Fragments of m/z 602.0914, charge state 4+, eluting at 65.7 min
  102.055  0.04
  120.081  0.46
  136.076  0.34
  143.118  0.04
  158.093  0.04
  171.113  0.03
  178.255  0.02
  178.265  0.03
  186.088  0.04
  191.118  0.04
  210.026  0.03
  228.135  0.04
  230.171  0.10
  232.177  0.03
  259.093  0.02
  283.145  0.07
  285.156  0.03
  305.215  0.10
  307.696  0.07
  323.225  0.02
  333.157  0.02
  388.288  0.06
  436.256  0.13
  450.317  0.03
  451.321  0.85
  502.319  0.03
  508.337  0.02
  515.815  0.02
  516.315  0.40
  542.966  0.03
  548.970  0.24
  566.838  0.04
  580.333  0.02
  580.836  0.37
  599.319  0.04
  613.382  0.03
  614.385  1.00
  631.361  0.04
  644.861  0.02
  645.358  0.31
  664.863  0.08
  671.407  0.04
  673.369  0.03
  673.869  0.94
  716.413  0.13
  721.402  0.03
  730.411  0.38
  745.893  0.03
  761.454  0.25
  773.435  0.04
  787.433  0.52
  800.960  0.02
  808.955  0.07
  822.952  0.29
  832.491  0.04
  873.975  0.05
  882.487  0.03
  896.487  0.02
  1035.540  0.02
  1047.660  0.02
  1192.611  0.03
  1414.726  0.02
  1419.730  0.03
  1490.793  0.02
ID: [TMTpro]-MYK[TMTpro]EEGLNAFYK[TMTpro]
Posterior probability: 0.99
Molecular formula: C93[13C]21H176N18[15N]6O29S
Calculated mass: 2404.3282 Da
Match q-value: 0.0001
From protein: Solute carrier family 25 member 3 (Slc25a3, Q8VEM8)
Species: Mus musculus
Order taken from the database: none
Fragment assignments:
  102.055  0.04 "imm E"
  120.081  0.46 "imm F"
  136.076  0.34 "imm Y"
  143.118  0.04 "internal GL-CO"
  158.093  0.04 "internal NA-CO"
  171.113  0.03 "internal GL"
  178.255  0.02 "?"
  178.265  0.03 "?"
  186.088  0.04 "internal NA"
  191.118  0.04 "?"
  210.026  0.03 "?"
  228.135  0.04 "internal LN"
  230.171  0.10 "?"
  232.177  0.03 "?"
  259.093  0.02 "internal EE"
  283.145  0.07 "?"
  285.156  0.03 "internal GLN"
  305.215  0.10 "whole tag"
  307.696  0.07 "y2 2+"
  323.225  0.02 "?"
  333.157  0.02 "internal NAF"
  388.288  0.06 "?"
  436.256  0.13 "b1"
  450.317  0.03 "?"
  451.321  0.85 "y1"
  502.319  0.03 "?"
  508.337  0.02 "?"
  515.815  0.02 "?"
  516.315  0.40 "b3 2+"
  542.966  0.03 "?"
  548.970  0.24 "?"
  566.838  0.04 "?"
  580.333  0.02 "?"
  580.836  0.37 "b4 2+"
  599.319  0.04 "b2"
  613.382  0.03 "?"
  614.385  1.00 "y2"
  631.361  0.04 "?"
  644.861  0.02 "?"
  645.358  0.31 "b5 2+"
  664.863  0.08 "b6-H2O 2+"
  671.407  0.04 "?"
  673.369  0.03 "?"
  673.869  0.94 "b6 2+"
  716.413  0.13 "?"
  721.402  0.03 "b7-H2O 2+"
  730.411  0.38 "b7 2+"
  745.893  0.03 "?"
  761.454  0.25 "y3"
  773.435  0.04 "?"
  787.433  0.52 "b8 2+"
  800.960  0.02 "?"
  808.955  0.07 "?"
  822.952  0.29 "b9 2+"
  832.491  0.04 "y4"
  873.975  0.05 "?"
  882.487  0.03 "?"
  896.487  0.02 "b10 2+"
  1035.540  0.02 "?"
  1047.660  0.02 "?"
  1192.611  0.03 "?"
  1414.726  0.02 "?"
  1419.730  0.03 "?"
  1490.793  0.02 "?"

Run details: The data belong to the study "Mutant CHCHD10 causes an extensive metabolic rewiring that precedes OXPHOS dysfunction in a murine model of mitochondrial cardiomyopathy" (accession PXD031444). The biological material was derived from Mus musculus. Experimental condition: material: heart. Enzymatic digestion was performed using trypsin. Setup: Orbitrap Fusion Lumos, HCD.